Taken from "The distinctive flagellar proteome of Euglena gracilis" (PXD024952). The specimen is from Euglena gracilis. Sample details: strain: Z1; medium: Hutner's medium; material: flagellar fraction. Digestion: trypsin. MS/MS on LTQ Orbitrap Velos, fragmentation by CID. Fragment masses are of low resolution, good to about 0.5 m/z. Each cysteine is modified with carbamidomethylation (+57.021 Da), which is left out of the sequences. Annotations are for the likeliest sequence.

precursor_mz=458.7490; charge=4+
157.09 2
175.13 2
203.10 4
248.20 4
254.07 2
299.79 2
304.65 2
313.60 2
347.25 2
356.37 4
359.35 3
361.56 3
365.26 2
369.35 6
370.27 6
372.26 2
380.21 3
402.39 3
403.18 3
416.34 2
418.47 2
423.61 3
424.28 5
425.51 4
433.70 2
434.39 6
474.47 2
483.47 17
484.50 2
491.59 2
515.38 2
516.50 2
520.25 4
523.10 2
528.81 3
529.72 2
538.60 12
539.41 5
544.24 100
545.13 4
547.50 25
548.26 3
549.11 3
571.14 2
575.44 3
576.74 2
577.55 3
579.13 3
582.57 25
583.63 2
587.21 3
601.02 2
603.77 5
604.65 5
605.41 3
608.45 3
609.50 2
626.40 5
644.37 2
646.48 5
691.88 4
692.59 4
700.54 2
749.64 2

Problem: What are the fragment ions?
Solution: 248.20 y2 | 483.47 y8++ | 547.50 y9++ | 544.24 y14+++ | 582.57 y15+++ | 203.10 b2 | 626.40 b6

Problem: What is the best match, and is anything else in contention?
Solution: SDGRPIIQVEFRGETK
Posterior probability: 0.99

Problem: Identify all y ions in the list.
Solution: y2, y8, y9, y14 and y15.

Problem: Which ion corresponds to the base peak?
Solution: The ion at m/z 544.24 is y14+++, corresponding to the last 14 residues (GRPIIQVEFRGETK), charge 3+.